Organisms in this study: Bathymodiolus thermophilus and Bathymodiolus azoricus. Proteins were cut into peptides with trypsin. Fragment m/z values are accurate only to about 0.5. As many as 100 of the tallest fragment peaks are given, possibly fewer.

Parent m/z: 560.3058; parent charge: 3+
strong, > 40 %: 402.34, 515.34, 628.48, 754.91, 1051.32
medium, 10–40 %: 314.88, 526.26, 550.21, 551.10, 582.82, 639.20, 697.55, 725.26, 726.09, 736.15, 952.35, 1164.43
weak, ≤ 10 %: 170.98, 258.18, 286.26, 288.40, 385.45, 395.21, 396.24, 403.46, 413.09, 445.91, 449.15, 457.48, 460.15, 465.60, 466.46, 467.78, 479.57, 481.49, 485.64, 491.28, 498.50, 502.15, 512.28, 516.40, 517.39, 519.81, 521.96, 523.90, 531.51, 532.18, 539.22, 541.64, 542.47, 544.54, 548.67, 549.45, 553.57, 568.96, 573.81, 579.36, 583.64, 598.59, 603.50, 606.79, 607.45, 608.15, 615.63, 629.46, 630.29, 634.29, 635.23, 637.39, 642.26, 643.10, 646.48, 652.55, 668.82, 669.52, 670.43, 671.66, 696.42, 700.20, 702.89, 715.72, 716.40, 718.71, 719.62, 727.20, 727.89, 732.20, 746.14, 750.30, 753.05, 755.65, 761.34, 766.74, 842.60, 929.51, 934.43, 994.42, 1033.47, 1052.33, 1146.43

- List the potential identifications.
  {"GIDYTSISDVIINLR": "99%"}

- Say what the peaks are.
  170.98 b2
314.88 y5++
402.34 y3
403.46 y3 13C
449.15 b4
465.60 y8++
515.34 y4
516.40 y4 13C
517.39 b10-H2O++
526.26 b10++
550.21 b5
582.82 b11++
628.48 y5
629.46 y5 13C
639.20 b12++
697.55 y12++
750.30 b7
754.91 y13++
842.60 y7
929.51 y8
952.35 b9
1033.47 b10-H2O
1051.32 b10
1052.33 b10 13C
1164.43 b11

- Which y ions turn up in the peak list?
  y3, y4, y5, y7, y8, y12 and y13.

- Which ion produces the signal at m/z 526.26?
  m/z: 526.26 | Ion: b10++ | Description: the first 10 residues (GIDYTSISDV), charge 2+